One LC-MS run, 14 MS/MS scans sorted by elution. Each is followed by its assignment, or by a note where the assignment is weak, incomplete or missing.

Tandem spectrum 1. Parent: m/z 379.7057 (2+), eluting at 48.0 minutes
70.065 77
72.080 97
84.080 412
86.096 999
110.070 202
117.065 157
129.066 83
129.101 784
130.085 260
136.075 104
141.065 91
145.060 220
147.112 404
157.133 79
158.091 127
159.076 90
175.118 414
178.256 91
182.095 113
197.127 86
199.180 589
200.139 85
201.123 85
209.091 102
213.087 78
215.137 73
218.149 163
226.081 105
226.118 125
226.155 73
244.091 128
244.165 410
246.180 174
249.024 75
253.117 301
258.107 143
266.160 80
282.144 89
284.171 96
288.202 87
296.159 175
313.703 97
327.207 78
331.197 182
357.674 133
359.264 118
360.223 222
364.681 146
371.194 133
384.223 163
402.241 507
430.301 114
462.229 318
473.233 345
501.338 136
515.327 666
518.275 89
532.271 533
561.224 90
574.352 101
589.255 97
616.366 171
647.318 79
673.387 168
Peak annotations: 70.065 = immonium P, 84.080 = immonium K-NH3, 86.096 = immonium L/I, 129.066 = a1+, 129.101 = y1-H2O+, 130.085 = y1-NH3+, 147.112 = y1+, 226.081 = b2-H2O+, 226.155 = y2-H2O+, 244.091 = b2+, 244.165 = y2+, 331.197 = y3+, 371.194 = precursor-NH3++, 384.223 = y4-H2O+, 402.241 = y4+, 515.327 = y5+
Likeliest peptide: [Acetyl]-NSLASPK
ID confidence: 0.85
Close rivals: n/a
Elemental formula: C32H55N9O12 | Calculated mass: 757.3970 Da | Error: -0.2 ppm | Share of listed intensity explained: 42%

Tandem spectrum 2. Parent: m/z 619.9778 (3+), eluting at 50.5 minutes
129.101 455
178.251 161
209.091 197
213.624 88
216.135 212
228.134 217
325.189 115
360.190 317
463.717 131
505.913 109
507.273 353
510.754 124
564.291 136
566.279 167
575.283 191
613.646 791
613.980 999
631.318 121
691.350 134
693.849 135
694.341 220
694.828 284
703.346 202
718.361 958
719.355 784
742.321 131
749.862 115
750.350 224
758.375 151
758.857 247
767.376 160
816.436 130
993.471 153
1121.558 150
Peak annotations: 209.091 = b2-NH3+, 216.135 = int SK, 228.134 = int VQ, 325.189 = b3+, 507.273 = y5+, 566.279 = y11-H2O++, 575.283 = y11++, 613.980 = precursor-H2O+++, 691.350 = b6-H2O+, 694.341 = y13-H2O++, 694.828 = y13-NH3++, 703.346 = y13++, 719.355 = y7+, 749.862 = b13++, 758.375 = y14-H2O++, 758.857 = y14-NH3++, 767.376 = y14++, 993.471 = b9-H2O+, 1121.558 = b10-H2O+
Likeliest peptide: QPVQQQQSSKPN[Deamidated]FGAGR
ID confidence: 0.80
Close rivals: QPVQQQQ[Deamidated]SSKPNFGAGR - 0.05
The fragments leave the site open.

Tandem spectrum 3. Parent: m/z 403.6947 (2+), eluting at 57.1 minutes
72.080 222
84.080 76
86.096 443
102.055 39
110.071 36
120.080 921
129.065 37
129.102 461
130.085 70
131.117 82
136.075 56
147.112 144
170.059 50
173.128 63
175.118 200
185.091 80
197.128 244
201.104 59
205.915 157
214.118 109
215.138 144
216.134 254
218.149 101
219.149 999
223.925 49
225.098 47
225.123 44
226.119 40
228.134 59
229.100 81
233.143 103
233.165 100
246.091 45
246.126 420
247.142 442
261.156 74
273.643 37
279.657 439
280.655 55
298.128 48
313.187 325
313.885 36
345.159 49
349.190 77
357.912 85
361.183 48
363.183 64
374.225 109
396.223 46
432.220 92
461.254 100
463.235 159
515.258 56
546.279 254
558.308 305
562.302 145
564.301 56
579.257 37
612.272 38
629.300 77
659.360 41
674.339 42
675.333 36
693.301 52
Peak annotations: 86.096 = immonium L/I, 175.118 = y1+, 228.134 = b2+, 361.183 = y3+, 432.220 = y4+, 515.258 = y5-CH4SO+, 579.257 = y5+, 629.300 = y6-CH4SO+, 693.301 = y6+
Likeliest peptide: INM[Oxidation]AADR
ID confidence: 0.80
Close rivals: n/a

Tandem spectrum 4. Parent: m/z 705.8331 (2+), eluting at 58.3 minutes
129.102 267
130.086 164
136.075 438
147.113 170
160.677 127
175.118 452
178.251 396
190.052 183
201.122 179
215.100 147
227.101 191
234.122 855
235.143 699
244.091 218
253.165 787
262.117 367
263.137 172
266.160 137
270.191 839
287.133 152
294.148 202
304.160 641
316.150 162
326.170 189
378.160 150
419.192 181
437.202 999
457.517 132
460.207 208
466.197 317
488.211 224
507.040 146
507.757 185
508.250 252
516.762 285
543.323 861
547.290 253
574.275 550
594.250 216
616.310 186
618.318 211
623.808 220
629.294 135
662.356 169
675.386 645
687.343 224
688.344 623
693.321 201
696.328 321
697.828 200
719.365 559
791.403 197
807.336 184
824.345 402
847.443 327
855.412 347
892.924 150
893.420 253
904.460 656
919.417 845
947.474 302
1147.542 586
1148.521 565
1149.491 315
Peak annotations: 129.102 = y1-H2O+, 130.086 = y1-NH3+, 147.113 = y1+, 215.100 = b2+, 316.150 = b3+, 547.290 = y5+, 618.318 = y6+, 696.328 = precursor-H2O++, 719.365 = y7+, 947.474 = y9+, 1149.491 = b11+
Likeliest peptide: VDTM[Oxidation]DITANATNK isolated at M+1
ID confidence: 0.90
Close rivals: n/a
Elemental formula: C56H96N16O24S | Calculated mass: 1408.6504 Da | Share of listed intensity explained: 13%

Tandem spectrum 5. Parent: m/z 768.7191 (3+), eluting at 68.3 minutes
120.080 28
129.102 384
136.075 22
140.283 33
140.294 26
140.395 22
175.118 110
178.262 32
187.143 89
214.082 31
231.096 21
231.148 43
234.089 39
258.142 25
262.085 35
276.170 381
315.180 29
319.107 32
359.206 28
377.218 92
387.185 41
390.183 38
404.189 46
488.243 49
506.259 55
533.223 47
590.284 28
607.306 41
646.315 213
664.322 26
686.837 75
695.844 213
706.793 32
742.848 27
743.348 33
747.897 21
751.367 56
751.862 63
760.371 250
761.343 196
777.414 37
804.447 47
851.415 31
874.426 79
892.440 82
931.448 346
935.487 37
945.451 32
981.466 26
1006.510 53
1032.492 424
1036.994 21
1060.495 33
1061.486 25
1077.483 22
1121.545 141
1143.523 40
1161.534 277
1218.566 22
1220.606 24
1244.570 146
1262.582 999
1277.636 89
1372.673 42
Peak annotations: 129.102 = y1-H2O+, 187.143 = a2+, 258.142 = y2-H2O+, 387.185 = y3-H2O+, 590.284 = y5+, 686.837 = y12++, 742.848 = y13-NH3++, 743.348 = y13-NH3++ iso1, 751.367 = y13++, 751.862 = y13++ iso1, 851.415 = y15++, 945.451 = y8+, 981.466 = y17++, 1036.994 = y18-NH3++, 1060.495 = y9+, 1372.673 = y12+
Likeliest peptide: TLQM[Oxidation]LTVEPSKN[Deamidated]NQIANEEK
ID confidence: 0.55
Close rivals: TLQM[Oxidation]LTVEPSKNN[Deamidated]QIANEEK - 0.10
The fragments leave the site open.

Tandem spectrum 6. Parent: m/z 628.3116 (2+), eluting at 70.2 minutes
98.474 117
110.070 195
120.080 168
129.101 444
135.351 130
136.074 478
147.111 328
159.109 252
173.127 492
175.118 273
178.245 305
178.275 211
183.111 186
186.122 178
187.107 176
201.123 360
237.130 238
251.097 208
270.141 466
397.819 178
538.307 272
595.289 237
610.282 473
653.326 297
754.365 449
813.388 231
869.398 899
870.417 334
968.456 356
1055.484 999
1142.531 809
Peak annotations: 136.074 = immonium Y, 173.127 = a2+, 175.118 = y1+, 183.111 = b2-H2O+, 187.107 = int SV, 201.123 = b2+, 270.141 = b3-H2O+, 653.326 = y5+, 754.365 = y6+, 869.398 = y7+, 968.456 = y8+, 1055.484 = y9+, 1142.531 = y10+
Likeliest peptide: ISSVDTDYSLR
ID confidence: 0.99
Close rivals: n/a
Elemental formula: C53H86N14O21 | Calculated mass: 1254.6092 Da | Error: -0.4 ppm | Share of listed intensity explained: 58%

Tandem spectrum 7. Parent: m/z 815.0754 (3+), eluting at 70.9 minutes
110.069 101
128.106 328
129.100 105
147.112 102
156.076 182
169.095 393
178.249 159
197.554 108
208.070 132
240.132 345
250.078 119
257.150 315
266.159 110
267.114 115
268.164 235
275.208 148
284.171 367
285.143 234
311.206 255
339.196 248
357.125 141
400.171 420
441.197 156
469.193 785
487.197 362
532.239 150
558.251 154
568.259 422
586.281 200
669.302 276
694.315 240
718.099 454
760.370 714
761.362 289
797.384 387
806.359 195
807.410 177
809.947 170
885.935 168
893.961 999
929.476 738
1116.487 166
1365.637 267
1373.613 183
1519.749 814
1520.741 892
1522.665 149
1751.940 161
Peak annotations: 128.106 = a1+, 147.112 = y1+, 169.095 = int AP, 240.132 = int APA, 257.150 = a2+, 268.164 = int VAP, 275.208 = y2+, 285.143 = b2+, 400.171 = b3+, 469.193 = b4-H2O+, 487.197 = b4+, 568.259 = b5-H2O+, 586.281 = b5+, 760.370 = y13++, 893.961 = y16++, 929.476 = y17++, 1519.749 = y13+, 1520.741 = y13+ iso1
Likeliest peptide: [Acetyl]-LEDSVAPAVPTETIKEDSDEKK
ID confidence: 0.40
Close rivals: n/a

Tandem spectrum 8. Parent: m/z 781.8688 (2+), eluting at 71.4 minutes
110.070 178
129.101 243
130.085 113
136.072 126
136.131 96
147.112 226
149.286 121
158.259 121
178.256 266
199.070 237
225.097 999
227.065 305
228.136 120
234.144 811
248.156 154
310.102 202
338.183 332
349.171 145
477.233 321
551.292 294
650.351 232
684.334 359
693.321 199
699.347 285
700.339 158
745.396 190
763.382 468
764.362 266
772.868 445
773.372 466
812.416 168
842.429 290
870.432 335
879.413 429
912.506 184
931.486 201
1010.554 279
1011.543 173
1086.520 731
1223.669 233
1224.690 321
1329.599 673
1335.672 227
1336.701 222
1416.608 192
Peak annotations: 130.085 = y1-NH3+, 147.112 = y1+, 234.144 = y2+, 349.171 = y3+, 477.233 = y4+, 551.292 = b5-H2O+, 684.334 = b6+, 772.868 = precursor-H2O++, 773.372 = precursor-H2O++ iso1, 870.432 = b8+, 879.413 = y8+, 1086.520 = b10+, 1329.599 = b12+, 1416.608 = b13+
Likeliest peptide: [Formyl]-RDGVLDSVTDQDSK
ID confidence: 0.30
Close rivals: n/a

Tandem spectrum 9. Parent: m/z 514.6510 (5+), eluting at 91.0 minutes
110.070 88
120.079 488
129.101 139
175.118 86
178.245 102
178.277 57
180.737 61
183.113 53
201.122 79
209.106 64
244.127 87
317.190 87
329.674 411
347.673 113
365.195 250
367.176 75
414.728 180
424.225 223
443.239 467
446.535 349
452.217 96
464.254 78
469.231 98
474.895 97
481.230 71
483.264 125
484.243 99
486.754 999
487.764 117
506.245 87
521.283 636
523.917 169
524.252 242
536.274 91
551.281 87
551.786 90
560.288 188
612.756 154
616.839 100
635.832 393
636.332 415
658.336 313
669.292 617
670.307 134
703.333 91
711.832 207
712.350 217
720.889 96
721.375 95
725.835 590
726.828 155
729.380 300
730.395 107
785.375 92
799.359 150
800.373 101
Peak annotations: 110.070 = immonium H, 120.079 = immonium F, 175.118 = y1+, 244.127 = int KD, 317.190 = y3+, 329.674 = y6++, 365.195 = y7++, 414.728 = y8++, 443.239 = y9++, 446.535 = b11+++, 464.254 = y4+, 486.754 = y10++, 521.283 = y5+, 536.274 = b9++, 551.281 = y11-H2O++, 551.786 = y11-H2O++ iso1, 560.288 = y11++, 616.839 = y12++, 658.336 = y6+, 669.292 = b11++, 712.350 = y7-NH3+, 725.835 = b12++, 729.380 = y7+, 799.359 = b13++
Likeliest peptide: LKDNHATYQLDLFSGVAHGFAAR plus a calcium ion in place of two protons (+37.947 Da), site not determined
ID confidence: 0.90
Close rivals: n/a

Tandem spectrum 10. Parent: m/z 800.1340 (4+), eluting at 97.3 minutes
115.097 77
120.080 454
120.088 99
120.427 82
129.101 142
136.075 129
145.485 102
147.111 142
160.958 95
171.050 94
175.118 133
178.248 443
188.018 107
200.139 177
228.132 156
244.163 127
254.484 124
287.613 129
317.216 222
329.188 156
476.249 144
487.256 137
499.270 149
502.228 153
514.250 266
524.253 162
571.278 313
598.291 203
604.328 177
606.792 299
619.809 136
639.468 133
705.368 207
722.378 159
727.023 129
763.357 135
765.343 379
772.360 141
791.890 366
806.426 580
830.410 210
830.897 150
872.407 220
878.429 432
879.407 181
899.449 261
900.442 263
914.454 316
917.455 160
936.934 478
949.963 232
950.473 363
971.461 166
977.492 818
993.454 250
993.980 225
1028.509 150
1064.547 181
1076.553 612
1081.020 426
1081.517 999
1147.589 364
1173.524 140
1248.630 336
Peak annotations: 120.080 = immonium F, 129.101 = y1-H2O+, 147.111 = y1+, 476.249 = y4-H2O+, 514.250 = b9++, 571.278 = b10++, 598.291 = b11-NH3++, 606.792 = b11++, 722.378 = y6+, 763.357 = y14-H2O++, 772.360 = y14++, 872.407 = y16++, 878.429 = b16++, 899.449 = b8+, 936.934 = y17++, 993.454 = y18++, 1028.509 = b19++
Likeliest peptide: FPM[Oxidation]HVTAVQNAIESITKGDSM[Oxidation]DAEVAFEK
ID confidence: 0.40
Close rivals: n/a

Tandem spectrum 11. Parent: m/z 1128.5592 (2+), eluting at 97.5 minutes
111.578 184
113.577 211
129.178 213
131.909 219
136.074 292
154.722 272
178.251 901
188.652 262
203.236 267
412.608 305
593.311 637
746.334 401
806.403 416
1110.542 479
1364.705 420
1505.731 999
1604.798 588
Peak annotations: 593.311 = y5+, 806.403 = y7+, 1505.731 = y14+, 1604.798 = y15+
Likeliest peptide: FPGTTFVGSVNNIDNVPSSFR isolated at M+1
ID confidence: 0.60
Close rivals: n/a

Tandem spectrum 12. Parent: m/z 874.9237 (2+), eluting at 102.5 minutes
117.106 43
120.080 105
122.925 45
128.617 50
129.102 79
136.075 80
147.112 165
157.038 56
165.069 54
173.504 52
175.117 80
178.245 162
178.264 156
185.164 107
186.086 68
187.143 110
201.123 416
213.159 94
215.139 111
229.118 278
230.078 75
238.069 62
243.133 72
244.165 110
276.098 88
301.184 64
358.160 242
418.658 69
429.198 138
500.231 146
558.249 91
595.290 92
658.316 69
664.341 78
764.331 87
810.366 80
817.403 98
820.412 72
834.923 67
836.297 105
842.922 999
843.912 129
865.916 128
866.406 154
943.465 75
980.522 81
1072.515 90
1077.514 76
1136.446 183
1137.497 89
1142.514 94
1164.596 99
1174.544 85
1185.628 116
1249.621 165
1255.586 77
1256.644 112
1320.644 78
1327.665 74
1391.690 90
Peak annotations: 129.102 = y1-H2O+, 136.075 = immonium Y, 147.112 = y1+, 201.123 = a2+, 229.118 = b2+, 358.160 = b3+, 429.198 = b4+, 500.231 = b5+, 764.331 = b7+, 817.403 = y14++, 842.922 = precursor-CH4SO++, 865.916 = precursor-H2O++, 866.406 = precursor-NH3++, 1142.514 = b10+, 1249.621 = y10+, 1255.586 = b11+, 1256.644 = y11-CH4SO+, 1320.644 = y11+, 1391.690 = y12+
Likeliest peptide: DIEAALETYNLM[Oxidation]SLK plus a sodium ion in place of a proton (+21.982 Da), site not determined
ID confidence: 0.90
Close rivals: n/a

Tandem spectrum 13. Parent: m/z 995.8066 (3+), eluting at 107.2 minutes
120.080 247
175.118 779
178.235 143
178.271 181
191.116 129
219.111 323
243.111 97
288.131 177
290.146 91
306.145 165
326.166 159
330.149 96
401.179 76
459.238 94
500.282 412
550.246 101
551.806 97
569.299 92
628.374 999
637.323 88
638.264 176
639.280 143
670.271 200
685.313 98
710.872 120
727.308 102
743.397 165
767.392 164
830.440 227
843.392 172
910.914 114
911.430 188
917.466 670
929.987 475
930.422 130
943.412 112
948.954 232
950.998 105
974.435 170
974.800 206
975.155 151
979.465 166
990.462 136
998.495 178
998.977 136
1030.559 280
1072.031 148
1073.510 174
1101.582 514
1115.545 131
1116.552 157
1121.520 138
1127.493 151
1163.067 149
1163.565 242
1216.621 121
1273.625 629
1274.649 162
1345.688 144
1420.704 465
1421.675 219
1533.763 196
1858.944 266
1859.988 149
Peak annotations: 120.080 = immonium F, 175.118 = y1+, 191.116 = a2+, 219.111 = b2+, 288.131 = b3-H2O+, 290.146 = y2+, 306.145 = b3+, 459.238 = y8++, 500.282 = y4+, 628.374 = y5+, 637.323 = y12++, 743.397 = y6+, 767.392 = y14++, 830.440 = y7+, 917.466 = y8+, 948.954 = y17++, 998.495 = y18++, 1030.559 = y9+, 1072.031 = y19++, 1101.582 = y10+, 1216.621 = y11+, 1273.625 = y12+, 1420.704 = y13+, 1533.763 = y14+
Likeliest peptide: FASAGYM[Oxidation]VFVPDILFGDAISSDKPIDR and a calcium ion in place of two protons (+37.947 Da), position not fixed by the fragments
ID confidence: 0.90
Close rivals: n/a

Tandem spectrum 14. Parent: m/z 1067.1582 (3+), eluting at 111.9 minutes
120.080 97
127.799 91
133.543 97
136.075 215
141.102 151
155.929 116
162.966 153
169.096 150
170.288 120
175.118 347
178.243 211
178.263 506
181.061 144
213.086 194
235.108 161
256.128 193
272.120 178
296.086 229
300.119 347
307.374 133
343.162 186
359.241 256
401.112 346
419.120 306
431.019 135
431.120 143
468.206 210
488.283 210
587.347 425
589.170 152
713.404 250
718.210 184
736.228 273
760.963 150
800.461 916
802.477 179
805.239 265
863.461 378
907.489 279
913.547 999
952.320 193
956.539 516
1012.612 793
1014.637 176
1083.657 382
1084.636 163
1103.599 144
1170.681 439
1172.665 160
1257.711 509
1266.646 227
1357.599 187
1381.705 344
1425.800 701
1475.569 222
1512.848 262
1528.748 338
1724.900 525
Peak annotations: 120.080 = immonium F, 136.075 = immonium Y, 141.102 = int PA-CO, 169.096 = int PA, 175.118 = y1+, 213.086 = int PD, 235.108 = int SF, 256.128 = int SPA, 300.119 = int PDS, 343.162 = int LDN, 359.241 = y3+, 401.112 = b3-H2O+, 419.120 = b3+, 468.206 = int PDSPA, 488.283 = y4+, 587.347 = y5+, 589.170 = b5-H2O+, 713.404 = y14++, 718.210 = b6-H2O+, 736.228 = b6+, 800.461 = y7+, 805.239 = b7-H2O+, 913.547 = y8+, 952.320 = b8-H2O+, 1012.612 = y9+, 1083.657 = y10+, 1170.681 = y11+, 1257.711 = y12+, 1425.800 = y14+, 1512.848 = y15+, 1724.900 = y17+
Likeliest peptide: [+42.0106]-SC[+71.0371]DMGESFLDNYPDSPASSAVLNVVEALR
ID confidence: 0.30
Close rivals: n/a

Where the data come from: The peptides come from proteins digested with trypsin. The spectra were recorded with HCD fragmentation.